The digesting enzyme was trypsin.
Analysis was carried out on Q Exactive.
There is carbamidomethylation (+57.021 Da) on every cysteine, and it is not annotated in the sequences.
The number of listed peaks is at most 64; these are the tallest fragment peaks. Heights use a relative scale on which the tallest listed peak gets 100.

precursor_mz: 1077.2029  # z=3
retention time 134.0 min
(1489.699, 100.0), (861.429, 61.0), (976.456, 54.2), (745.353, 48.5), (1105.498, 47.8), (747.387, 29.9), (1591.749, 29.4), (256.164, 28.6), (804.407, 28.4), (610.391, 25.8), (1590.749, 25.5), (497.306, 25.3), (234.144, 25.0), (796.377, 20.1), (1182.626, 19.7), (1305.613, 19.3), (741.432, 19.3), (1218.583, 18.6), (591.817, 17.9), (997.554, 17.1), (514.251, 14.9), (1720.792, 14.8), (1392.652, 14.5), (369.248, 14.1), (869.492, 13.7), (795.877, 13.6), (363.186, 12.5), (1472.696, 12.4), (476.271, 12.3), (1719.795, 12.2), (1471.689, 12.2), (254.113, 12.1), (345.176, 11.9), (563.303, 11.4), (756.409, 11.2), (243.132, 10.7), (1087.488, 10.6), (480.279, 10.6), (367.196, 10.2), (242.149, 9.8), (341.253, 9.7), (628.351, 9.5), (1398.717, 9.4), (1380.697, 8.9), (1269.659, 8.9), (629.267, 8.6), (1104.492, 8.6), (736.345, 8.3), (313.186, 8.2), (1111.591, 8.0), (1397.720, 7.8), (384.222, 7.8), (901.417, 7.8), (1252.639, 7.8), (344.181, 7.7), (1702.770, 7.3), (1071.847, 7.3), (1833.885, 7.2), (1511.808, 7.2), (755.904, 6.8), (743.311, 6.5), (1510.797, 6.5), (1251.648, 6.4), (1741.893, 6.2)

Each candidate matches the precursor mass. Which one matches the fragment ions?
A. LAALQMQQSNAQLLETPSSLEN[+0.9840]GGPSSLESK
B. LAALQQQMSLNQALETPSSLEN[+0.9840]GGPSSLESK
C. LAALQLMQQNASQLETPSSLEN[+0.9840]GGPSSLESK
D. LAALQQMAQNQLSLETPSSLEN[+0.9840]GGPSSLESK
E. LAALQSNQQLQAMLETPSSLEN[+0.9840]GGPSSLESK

Final answer: C, LAALQLMQQNASQLETPSSLEN[+0.9840]GGPSSLESK.

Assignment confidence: 99%
What each peak is: 234.144 y2, 242.149 int. LQ, 243.132 int. LE, 256.164 b3, 313.186 int. ALQ, 341.253 a4, 344.181 int. LET, 345.176 y3-18, 363.186 y3, 369.248 b4, 384.222 int. AALQ, 476.271 y4, 480.279 b5-17, 497.306 b5, 514.251 int. PSSLE, 563.303 y5, 610.391 b6, 736.345 y15-18(2+), 741.432 b7, 745.353 y15(2+), 747.387 y7, 795.877 y16(2+), 796.377 y16(2+) iso1, 804.407 y8, 861.429 y9, 869.492 b8, 976.456 y10, 997.554 b9, 1087.488 y11-18, 1105.498 y11, 1111.591 b10, 1182.626 b11, 1218.583 y12, 1251.648 b12-18, 1252.639 b12-17, 1269.659 b12, 1305.613 y13, 1380.697 b13-17, 1392.652 y14, 1397.720 b13, 1398.717 b13 iso1, 1471.689 y15-18, 1472.696 y15-18 iso1, 1489.699 y15, 1510.797 b14, 1511.808 b14 iso1, 1590.749 y16, 1591.749 y16 iso1, 1702.770 y17-17, 1719.795 y17, 1720.792 y17 iso1